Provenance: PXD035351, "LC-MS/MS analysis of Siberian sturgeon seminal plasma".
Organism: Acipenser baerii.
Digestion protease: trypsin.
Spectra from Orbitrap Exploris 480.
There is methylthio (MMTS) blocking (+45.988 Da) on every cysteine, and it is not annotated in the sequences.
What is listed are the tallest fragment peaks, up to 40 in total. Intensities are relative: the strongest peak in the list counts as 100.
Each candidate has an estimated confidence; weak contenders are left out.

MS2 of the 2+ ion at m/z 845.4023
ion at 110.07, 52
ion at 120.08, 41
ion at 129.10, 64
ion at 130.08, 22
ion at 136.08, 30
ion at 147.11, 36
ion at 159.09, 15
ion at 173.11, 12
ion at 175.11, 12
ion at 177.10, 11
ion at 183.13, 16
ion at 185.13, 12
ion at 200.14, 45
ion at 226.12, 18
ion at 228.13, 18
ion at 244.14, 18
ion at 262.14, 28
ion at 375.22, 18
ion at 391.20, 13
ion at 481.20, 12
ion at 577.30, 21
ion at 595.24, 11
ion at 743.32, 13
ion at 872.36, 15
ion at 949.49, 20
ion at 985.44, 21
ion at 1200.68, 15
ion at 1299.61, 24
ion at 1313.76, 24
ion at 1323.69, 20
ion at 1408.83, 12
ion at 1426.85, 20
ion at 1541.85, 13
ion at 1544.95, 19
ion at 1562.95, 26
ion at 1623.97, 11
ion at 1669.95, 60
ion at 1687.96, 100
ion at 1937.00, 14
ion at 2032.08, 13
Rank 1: NLYSNLLEGCDFKK (fairly confident)
Mods: only the fixed ones
Theoretical neutral mass: 1688.7902 Da
Precursor error: -0.1 ppm
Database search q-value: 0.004
Precursor neutral mass: 1688.790 Da
Order not fixed by the main ion series: N1-L2, S4-L6, G9-K13
Matched peaks:
mz,ion
147.11,y1
743.32,y6
872.36,y7
985.44,y8
1299.61,y11
228.13,b2
391.20,b3
200.14,a2
120.08,Imm-F
136.08,Imm-Y